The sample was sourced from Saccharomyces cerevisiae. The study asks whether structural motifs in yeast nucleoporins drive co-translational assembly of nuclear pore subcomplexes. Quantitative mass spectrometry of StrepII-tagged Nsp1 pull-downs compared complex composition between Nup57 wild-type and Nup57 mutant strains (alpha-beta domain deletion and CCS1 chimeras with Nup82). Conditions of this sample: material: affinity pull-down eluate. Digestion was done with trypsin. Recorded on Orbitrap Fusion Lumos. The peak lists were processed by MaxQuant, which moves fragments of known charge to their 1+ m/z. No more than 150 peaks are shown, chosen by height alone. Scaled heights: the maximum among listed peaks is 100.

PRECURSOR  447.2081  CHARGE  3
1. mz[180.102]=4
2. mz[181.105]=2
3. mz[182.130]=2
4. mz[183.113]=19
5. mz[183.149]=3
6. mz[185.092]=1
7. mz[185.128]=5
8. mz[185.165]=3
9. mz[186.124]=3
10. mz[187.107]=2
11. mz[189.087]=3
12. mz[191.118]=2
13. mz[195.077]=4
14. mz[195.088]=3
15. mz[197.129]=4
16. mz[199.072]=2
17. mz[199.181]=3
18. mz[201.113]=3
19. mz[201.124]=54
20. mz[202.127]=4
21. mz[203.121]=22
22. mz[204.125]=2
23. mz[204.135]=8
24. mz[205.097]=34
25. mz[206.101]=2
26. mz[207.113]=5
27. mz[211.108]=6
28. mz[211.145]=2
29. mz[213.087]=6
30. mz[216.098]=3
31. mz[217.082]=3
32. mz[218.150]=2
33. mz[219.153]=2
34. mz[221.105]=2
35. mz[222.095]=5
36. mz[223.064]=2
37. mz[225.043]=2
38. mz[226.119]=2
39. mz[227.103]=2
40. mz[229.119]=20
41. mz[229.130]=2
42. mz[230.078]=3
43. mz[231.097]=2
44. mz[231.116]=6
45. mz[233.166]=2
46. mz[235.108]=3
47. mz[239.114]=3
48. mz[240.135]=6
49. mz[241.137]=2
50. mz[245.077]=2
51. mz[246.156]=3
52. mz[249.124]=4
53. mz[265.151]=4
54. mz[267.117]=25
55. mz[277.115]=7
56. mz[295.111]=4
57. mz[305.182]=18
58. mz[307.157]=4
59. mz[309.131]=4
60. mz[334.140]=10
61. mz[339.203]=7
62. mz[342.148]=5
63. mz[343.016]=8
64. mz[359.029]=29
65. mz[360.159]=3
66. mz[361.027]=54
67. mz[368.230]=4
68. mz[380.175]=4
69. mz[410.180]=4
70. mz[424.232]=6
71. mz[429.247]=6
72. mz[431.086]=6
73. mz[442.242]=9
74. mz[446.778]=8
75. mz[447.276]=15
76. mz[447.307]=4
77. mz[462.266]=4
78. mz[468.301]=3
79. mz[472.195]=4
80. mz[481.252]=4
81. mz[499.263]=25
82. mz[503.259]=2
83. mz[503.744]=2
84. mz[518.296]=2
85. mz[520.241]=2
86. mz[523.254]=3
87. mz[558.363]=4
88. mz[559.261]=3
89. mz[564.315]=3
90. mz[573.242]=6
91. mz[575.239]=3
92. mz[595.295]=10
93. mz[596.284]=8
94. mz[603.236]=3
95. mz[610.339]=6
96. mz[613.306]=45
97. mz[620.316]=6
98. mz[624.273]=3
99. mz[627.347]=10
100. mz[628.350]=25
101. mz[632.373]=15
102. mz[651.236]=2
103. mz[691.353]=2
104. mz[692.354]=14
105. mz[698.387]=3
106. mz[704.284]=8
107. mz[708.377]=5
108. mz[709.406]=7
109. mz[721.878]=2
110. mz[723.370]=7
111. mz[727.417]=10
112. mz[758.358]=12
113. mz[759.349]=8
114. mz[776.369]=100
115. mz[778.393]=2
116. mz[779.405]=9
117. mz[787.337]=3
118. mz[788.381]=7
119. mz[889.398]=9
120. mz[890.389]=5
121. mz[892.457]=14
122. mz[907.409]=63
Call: GFEVMYNGHTGK (confidence 0.99)
Modifications: none | Formula: C59H86N16O18S | Theoretical neutral mass: 1338.6027 Da | Bond coverage: 9 of 11 | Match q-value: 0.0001 | Source protein: DNA-directed RNA polymerase II subunit RPB2 (RPB2, P08518) | Species: Saccharomyces cerevisiae | Neutral mass: 1338.602 Da
Peaks accounted for: 204.135 [y2]; 305.182 [y3]; 442.242 [y4]; 499.263 [y5]; 613.306 [y6]; 307.157 [y6^2]; 776.369 [y7]; 907.409 [y8]; 503.744 [y9^2]; 205.097 [b2]; 334.140 [b3]; 186.124 [y2-H2O]; 187.107 [y2-NH3]; 424.232 [y4-H2O]; 481.252 [y5-H2O]; 595.295 [y6-H2O]; 596.284 [y6-NH3]; 758.358 [y7-H2O]; 759.349 [y7-NH3]; 380.175 [y7-NH3^2]; 889.398 [y8-H2O]; 890.389 [y8-NH3]; 559.261 [y10-H2O^2]; 309.131 [internal NGH]; 342.148 [internal EVM-H2O]; 360.159 [internal EVM]; 410.180 [internal NGHT]; 472.195 [internal YNGH]; 206.101 [b2 M+1]